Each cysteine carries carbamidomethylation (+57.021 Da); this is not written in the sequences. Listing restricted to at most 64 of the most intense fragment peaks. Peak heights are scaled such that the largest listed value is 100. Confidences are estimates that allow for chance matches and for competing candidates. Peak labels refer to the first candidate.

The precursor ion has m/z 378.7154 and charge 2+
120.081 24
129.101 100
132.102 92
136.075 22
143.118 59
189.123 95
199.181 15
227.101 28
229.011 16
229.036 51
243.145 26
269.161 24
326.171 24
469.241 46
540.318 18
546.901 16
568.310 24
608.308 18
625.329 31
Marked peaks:
y1+	132.102
y2+	189.123
b2+	243.145
b4+	469.241
b5+	568.310
b6+	625.329
b6-NH3+	608.308
a5+	540.318
int. PE	227.101
int. PEV	326.171
Shortlist:
1. KNPEVGL | almost certain
Formula: C33H57N9O11; Calculated monoisotopic mass: 755.4178 Da; Precursor mass error: -2.0 ppm; Bonds covered: 4 of 6; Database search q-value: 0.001; Protein match: Bifunctional glutamate/proline--tRNA ligase (EPRS1, P07814); Residues: 535-541; Species: Homo sapiens; Neutral mass: 755.416 Da; Order taken from the database: K1-N2, P3-E4

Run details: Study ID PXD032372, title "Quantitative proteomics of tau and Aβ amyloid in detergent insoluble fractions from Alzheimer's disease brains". Organism(s): Homo sapiens. The sample: material: frontal cortex; clinical group: Alzheimer's disease. Enzymatic digestion was performed using Lys-N. Recorded with HCD fragmentation (instrument: Orbitrap Eclipse).